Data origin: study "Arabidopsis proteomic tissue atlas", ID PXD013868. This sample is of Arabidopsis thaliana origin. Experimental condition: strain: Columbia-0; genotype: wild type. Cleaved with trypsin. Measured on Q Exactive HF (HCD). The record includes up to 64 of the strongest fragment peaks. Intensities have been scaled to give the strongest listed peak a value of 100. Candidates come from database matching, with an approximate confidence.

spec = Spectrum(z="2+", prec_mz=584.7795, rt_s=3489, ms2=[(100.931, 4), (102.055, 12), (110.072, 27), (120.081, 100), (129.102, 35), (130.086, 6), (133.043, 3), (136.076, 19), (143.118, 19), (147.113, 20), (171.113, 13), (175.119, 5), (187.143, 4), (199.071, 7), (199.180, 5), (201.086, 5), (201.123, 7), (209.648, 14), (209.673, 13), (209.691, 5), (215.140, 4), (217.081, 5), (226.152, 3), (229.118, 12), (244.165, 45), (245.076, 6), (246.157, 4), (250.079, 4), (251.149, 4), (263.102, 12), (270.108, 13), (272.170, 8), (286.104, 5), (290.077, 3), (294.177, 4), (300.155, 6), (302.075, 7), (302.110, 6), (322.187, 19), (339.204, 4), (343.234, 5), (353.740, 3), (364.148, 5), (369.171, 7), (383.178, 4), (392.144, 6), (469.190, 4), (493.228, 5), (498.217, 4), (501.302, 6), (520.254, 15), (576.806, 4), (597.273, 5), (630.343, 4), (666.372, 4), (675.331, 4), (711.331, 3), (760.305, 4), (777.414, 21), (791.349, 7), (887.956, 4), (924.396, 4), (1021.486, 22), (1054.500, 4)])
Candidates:
- FN[Deamidated]EFEGTVPK (prob. 0.99)
Mods: deamidation on N2
Mass error: -0.3 ppm
Order taken from the database: G6-T7
Peak annotations:
147.113  y1
244.165  y2
343.234  y3
501.302  y5
630.343  y6
777.414  y7
1021.486  y9
263.102  b2
392.144  b3
129.102  y1-H2O
130.086  y1-NH3
364.148  a3
102.055  immonium E
120.081  immonium F